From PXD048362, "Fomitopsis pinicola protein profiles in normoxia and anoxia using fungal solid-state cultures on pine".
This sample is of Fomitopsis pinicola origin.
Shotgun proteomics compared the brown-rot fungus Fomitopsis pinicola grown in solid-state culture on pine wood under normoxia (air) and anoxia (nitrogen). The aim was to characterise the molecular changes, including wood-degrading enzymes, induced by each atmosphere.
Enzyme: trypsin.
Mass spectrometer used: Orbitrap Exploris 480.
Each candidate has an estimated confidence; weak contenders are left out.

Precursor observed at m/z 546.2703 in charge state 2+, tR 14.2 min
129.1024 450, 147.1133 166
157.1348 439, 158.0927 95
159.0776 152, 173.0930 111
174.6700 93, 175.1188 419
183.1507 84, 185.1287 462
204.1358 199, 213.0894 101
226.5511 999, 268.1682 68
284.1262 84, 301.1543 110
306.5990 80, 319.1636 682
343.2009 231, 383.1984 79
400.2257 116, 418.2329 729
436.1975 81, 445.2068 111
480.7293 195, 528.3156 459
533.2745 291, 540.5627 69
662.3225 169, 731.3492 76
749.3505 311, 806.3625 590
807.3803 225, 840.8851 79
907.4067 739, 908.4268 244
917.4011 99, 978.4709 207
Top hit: LATGSDDGSIR - secure
Molecular formula: C43H74N14O19 | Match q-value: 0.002 | From protein: Uncharacterized protein (FOMPIDRAFT_1127007, S8DYK0) | Residues: 228-238 | Measured neutral mass: 1090.526 Da | Stretches of unproven order: L1-A2, D6-I10
Assignments:
y1: 175.1188
y6: 662.3225
y7: 749.3505
y8: 806.3625
y9: 907.4067
b2: 185.1287
b4: 343.2009
y1-NH3: 158.0927
y9-H2O++: 445.2068
y10-H2O++: 480.7293
b3-H2O: 268.1682
a2: 157.1348